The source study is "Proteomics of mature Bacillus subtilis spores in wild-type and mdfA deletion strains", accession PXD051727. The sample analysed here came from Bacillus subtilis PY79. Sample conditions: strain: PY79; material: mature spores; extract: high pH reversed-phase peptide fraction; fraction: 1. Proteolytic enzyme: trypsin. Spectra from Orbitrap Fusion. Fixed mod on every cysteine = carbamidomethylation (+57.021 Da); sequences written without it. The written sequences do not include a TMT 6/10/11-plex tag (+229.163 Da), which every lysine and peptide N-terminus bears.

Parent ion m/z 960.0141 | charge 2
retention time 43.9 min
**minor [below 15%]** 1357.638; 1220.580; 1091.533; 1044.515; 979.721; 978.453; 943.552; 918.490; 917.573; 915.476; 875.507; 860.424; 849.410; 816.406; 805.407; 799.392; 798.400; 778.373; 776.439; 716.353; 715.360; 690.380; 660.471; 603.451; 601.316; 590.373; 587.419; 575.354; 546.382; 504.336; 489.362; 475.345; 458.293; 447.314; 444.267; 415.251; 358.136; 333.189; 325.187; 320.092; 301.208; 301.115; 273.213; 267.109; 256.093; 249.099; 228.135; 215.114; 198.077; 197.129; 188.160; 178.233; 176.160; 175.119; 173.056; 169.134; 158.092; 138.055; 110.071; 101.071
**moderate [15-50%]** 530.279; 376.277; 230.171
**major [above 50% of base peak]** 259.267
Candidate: ANDANTVEVADDVK 90%
Molecular formula: C75[13C]8H137N19[15N]2O30 | Precursor error: +4.5 ppm | Matched intensity: 32% | Bond coverage: 12 of 13 | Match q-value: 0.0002 | Source protein: Swarming motility protein SwrC (swrC, O31501) | Precursor neutral mass: 1918.014 Da | Residues the ladder does not order: A10-D11
Marked peaks: whole tag at 230.171, a(1) at 273.213, internal NDA at 301.115, b(1) at 301.208, y(1) at 376.277, b(2) at 415.251, y(2) at 475.345, b(3) at 530.279, y(3) at 590.373, b(4) at 601.316, b(5) at 715.360, y(5) at 776.439, b(6)-H2O at 798.400, b(6) at 816.406, y(6) at 875.507, b(7) at 915.476, b(8) at 1044.515